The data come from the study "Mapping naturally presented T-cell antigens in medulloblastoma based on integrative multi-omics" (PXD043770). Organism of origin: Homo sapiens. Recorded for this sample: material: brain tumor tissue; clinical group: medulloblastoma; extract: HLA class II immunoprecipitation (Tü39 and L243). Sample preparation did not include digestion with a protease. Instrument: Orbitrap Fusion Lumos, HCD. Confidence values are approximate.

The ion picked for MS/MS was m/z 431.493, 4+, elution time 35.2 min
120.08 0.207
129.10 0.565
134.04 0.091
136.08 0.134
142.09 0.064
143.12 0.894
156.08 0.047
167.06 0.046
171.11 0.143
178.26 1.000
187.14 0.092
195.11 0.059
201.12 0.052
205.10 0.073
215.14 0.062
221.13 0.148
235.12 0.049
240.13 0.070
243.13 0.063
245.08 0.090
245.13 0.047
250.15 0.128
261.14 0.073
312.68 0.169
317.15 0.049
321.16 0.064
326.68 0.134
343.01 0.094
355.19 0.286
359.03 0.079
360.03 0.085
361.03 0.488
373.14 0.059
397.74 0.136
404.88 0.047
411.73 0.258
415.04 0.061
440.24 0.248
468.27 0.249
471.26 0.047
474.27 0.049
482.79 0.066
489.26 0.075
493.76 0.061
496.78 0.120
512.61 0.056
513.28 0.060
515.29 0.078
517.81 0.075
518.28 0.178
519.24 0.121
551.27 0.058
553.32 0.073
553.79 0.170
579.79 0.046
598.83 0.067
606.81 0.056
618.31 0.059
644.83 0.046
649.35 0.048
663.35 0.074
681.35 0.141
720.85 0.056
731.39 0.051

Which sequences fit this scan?
GIVRTGTHGLLVKQED, 99%

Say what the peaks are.
134.04 = y1 | 519.24 = y4 | 618.31 = y5 | 731.39 = y6 | 518.28 = y14+++ | 171.11 = b2 | 411.73 = b8++ | 440.24 = b9++ | 496.78 = b10++ | 553.32 = b11++ | 245.08 = y2-H2O | 373.14 = y3-H2O | 143.12 = a2

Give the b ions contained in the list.
b2, b8, b9, b10 and b11.

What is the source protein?
Alpha-2-macroglobulin (A2M, P01023), residues 504 to 519.

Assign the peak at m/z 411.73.
The identity of the m/z 411.73 peak is b8++: the first 8 residues (GIVRTGTH), charge 2+.